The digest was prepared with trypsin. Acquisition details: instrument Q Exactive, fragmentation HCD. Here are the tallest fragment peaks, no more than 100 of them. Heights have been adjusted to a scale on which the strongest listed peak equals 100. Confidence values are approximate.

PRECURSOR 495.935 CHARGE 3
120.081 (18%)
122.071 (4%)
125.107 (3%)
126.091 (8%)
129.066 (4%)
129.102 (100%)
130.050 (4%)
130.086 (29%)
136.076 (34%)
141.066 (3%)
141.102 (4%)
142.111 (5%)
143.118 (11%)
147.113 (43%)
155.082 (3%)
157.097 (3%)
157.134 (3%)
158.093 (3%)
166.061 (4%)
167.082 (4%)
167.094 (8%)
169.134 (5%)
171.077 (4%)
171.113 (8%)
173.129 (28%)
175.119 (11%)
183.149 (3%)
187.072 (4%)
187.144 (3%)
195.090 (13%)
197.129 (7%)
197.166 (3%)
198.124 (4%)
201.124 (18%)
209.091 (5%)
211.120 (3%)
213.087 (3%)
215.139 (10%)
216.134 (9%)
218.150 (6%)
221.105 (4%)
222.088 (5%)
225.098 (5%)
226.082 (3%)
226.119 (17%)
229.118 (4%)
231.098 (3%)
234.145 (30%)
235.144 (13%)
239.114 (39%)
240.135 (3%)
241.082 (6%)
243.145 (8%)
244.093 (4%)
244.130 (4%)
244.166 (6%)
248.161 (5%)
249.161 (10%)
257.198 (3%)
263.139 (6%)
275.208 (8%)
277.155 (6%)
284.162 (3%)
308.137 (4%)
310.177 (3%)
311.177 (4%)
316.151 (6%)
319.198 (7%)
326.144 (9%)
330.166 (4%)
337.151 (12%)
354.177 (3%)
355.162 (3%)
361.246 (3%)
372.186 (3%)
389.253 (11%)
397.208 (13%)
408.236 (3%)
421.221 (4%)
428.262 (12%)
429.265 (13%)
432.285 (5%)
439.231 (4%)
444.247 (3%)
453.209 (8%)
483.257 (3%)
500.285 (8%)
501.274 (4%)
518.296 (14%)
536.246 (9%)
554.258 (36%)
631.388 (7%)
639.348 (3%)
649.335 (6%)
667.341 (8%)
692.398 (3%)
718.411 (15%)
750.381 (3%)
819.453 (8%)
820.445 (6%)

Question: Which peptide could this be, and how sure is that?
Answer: THSLDLTSIENKK
Confidence: 0.99

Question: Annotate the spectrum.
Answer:
129.102	y(1)-H2O
130.086	y(1)-NH3
147.113	y(1)
211.120	a(2)
221.105	b(2)-H2O
239.114	b(2)
257.198	y(2)-H2O
275.208	y(2)
308.137	b(3)-H2O
316.151	internal SLD
326.144	b(3)
330.166	internal DLT
354.177	internal ENK-H2O
372.186	internal ENK
389.253	y(3)
421.221	b(4)-H2O
439.231	b(4)
453.209	internal HSLD
500.285	y(4)-H2O
518.296	y(4)
536.246	b(5)-H2O
554.258	b(5)
639.348	a(6)
649.335	b(6)-H2O
667.341	b(6)
718.411	y(6)
750.381	b(7)-H2O
819.453	y(7)

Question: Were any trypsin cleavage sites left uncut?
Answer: The count is 1, after K12.

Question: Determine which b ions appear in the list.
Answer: b2, b3, b4, b5 and b6.